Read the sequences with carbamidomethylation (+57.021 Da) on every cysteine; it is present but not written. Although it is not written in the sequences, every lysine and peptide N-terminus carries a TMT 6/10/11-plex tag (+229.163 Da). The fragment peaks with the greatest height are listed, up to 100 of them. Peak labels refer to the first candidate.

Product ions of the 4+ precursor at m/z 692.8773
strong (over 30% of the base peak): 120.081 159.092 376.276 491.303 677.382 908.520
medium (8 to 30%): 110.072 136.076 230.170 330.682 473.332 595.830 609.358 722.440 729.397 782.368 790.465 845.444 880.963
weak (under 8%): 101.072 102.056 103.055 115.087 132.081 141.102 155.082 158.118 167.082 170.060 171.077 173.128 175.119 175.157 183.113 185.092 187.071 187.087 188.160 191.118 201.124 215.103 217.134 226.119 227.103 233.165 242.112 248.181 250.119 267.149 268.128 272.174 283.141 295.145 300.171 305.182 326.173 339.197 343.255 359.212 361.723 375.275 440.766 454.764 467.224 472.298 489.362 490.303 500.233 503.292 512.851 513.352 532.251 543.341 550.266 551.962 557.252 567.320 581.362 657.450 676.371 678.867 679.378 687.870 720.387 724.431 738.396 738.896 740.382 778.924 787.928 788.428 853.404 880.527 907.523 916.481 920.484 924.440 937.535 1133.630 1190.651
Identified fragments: 101.072 = Q immonium; 102.056 = E immonium; 110.072 = H immonium; 120.081 = F immonium; 155.082 = internal-GP; 159.092 = W immonium; 167.082 = internal-PS-H2O; 173.128 = internal-TV-CO; 183.113 = internal-TV-H2O; 185.092 = internal-PS; 187.071 = internal-DA; 201.124 = internal-TV; 215.103 = internal-VD; 226.119 = internal-PQ; 230.170 = whole tag; 242.112 = internal-GPS; 272.174 = internal-LW-CO; 283.141 = internal-PQG; 300.171 = internal-LW; 305.182 = b3^2; 330.682 = y3-NH3^2; 339.197 = y3^2; 343.255 = b1; 361.723 = b4^2; 376.276 = y1; 454.764 = b5^2; 467.224 = internal-PQGPS; 472.298 = b2; 491.303 = y2; 500.233 = internal-PSTVD; 503.292 = b6^2; 567.320 = b7^2; 581.362 = a3; 595.830 = b8^2; 609.358 = b3; 677.382 = y3; 678.867 = b10-H2O^2; 687.870 = b10^2; 722.440 = b4; 729.397 = b11-H2O^2; 738.396 = b11^2; 738.896 = b11^2+i; 778.924 = b12-H2O^2; 787.928 = b12^2; 788.428 = b12^2+i; 790.465 = y4; 845.444 = b13^2; 880.527 = a5; 880.963 = b14^2; 908.520 = b5; 916.481 = b15^2; 937.535 = y5; 1133.630 = b7; 1190.651 = b8
Proposed peptide: IEHLWPQGPSTVDAAFLWDK
Posterior probability: 99%
Modified residues: only the fixed ones | Formula: C125[13C]8H196N28[15N]2O34 | Mass error: +2.2 ppm | Explained intensity: 77% | Protein match: Hemopexin (HPX, Q3SZV7) | Species: Bos taurus | Precursor neutral mass: 2767.480 Da | Order not shown by the fragments: P9-S10

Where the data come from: The sample comes from Bos taurus. BCA protein assay; 35 µg protein reduced (DTT), alkylated (IAA), acetone-precipitated, trypsin-digested; TMT sixplex labelling with pooled internal standard; DDA LC-MS/MS on Q Exactive. Sample details: material: serum. Cleaved with trypsin. Data acquired on Q Exactive.